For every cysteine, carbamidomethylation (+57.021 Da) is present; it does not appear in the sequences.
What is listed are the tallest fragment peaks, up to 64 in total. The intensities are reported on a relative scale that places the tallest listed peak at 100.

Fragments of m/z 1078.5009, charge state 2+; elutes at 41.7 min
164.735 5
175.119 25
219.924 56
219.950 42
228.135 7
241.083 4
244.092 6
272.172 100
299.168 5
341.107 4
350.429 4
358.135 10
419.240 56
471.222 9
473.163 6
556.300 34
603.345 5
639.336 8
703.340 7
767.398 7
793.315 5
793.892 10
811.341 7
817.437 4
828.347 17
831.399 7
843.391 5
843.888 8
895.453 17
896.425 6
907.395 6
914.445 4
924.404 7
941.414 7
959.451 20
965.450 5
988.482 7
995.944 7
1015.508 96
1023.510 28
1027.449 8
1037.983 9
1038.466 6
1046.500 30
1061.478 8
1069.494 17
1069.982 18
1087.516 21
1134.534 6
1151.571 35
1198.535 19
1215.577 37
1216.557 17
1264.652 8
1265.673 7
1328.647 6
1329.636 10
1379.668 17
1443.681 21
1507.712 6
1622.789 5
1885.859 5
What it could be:
1. LNQDNQDIQQQQM(ox)HFPR, 99%
Modifications: oxidation on M13
Elemental formula: C89H138N30O31S
Theoretical neutral mass: 2154.9865 Da
Mass error: +0.3 ppm
Backbone bonds with an ion: 13 of 16
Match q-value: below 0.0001
Protein: Fat-body protein 1 (Fbp1, Q04691)
Taxon: Drosophila melanogaster
Peak labels: 175.119: y1, 228.135: b2, 244.092: internal-QD, 272.172: y2, 358.135: internal-NQD, 419.240: y3, 471.222: b4, 473.163: internal-DNQD, 556.300: y4, 639.336: y5-CH4SO, 703.340: y5, 767.398: y6-CH4SO, 828.347: b7, 831.399: y6, 843.391: y13^2+, 843.888: y13^2+ iso1, 895.453: y7-CH4SO, 924.404: b8-NH3, 959.451: y7, 1023.510: y8-CH4SO, 1046.500: p-CH4SO^2+, 1069.494: b9, 1069.982: p-NH3^2+, 1087.516: y8, 1151.571: y9-CH4SO, 1198.535: y9-NH3, 1215.577: y9, 1264.652: y10-CH4SO, 1328.647: y10, 1443.681: y11

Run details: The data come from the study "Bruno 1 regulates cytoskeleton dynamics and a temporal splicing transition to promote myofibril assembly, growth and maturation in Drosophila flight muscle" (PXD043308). Sample origin: Drosophila melanogaster. The sample: material: flight muscle. Protein digestion was performed with trypsin. The spectra come from Q Exactive HF, and fragmentation was by HCD.